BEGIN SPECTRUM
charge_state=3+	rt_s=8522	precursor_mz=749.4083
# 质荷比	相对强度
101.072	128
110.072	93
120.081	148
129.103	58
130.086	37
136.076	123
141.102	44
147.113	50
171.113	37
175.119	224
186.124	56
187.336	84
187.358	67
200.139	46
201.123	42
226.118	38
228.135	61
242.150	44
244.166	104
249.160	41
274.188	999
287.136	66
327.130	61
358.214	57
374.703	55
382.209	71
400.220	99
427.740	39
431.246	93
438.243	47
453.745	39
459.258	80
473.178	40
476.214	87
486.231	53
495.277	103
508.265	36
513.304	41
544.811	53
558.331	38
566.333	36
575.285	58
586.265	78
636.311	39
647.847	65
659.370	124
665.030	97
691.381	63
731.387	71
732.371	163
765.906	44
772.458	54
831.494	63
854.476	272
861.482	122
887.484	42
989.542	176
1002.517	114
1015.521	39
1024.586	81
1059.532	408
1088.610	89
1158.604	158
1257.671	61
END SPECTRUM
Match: K[+57.0215]FTASVGIQVVGDDLTVTNPK
Estimated probability: 0.70
Also possible: [+57.0215]-KFTASVGIQVVGDDLTVTNPK (confidence 0.20)
Species: Gallus gallus; Measured neutral mass: 2245.203 Da
Marked peaks under the best match: 101.072 Q immonium, 120.081 F immonium, 129.103 y_1-18, 130.086 y_1-17, 147.113 y_1, 244.166 y_2, 358.214 y_3, 374.703 b_7^2, 431.246 b_8^2, 459.258 y_4, 495.277 b_9^2, 544.811 b_10^2, 558.331 y_5, 575.285 b_5-17, 659.370 y_6, 691.381 b_6, 772.458 y_7, 861.482 b_8, 887.484 y_8, 989.542 b_9, 1002.517 y_9, 1059.532 y_10, 1088.610 b_10, 1158.604 y_11, 1257.671 y_12

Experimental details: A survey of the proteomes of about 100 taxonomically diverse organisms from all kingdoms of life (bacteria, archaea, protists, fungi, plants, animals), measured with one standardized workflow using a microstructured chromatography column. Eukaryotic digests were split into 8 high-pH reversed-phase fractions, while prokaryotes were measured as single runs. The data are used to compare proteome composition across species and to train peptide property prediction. Sample details: organism: Gallus gallus; fraction: high-pH fraction 7. enzyme=trypsin. Acquisition: HCD on Q Exactive.